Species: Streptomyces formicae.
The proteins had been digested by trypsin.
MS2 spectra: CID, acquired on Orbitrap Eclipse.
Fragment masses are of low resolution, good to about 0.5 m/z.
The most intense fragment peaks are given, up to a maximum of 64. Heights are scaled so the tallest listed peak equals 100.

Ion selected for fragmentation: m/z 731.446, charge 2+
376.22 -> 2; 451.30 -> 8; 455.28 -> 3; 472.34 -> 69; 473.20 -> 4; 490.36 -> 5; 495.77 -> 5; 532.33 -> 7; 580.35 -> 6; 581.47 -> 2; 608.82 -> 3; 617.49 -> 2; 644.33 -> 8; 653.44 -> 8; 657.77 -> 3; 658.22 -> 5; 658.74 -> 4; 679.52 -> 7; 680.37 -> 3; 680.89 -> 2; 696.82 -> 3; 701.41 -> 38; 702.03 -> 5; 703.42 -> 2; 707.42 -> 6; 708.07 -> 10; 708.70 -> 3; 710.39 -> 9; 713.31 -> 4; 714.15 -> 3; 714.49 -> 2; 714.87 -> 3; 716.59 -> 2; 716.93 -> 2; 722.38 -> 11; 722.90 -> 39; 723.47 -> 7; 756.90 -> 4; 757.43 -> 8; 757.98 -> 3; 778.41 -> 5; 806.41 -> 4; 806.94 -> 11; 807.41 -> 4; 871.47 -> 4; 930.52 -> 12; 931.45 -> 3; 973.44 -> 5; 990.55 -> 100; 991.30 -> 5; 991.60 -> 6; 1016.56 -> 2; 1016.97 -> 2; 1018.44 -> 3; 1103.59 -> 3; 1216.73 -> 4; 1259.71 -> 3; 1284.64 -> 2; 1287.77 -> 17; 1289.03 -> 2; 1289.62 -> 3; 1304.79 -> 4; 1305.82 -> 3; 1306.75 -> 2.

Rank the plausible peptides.
(+304.21)-ARPFVDLLAR (prob. 99%)

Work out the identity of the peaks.
* 376.22 = b(1)
* 455.28 = y(4)-NH3
* 472.34 = y(4)
* 473.20 = y(4) 13C
* 532.33 = b(2)
* 722.90 = parent-H2O++
* 930.52 = y(8)
* 931.45 = y(8) 13C
* 973.44 = b(6)-NH3
* 990.55 = b(6)
* 1103.59 = b(7)
* 1216.73 = b(8)
* 1287.77 = b(9)

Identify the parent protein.
Trans-aconitate 2-methyltransferase (tam, A0A291QA42), residues 19 to 28.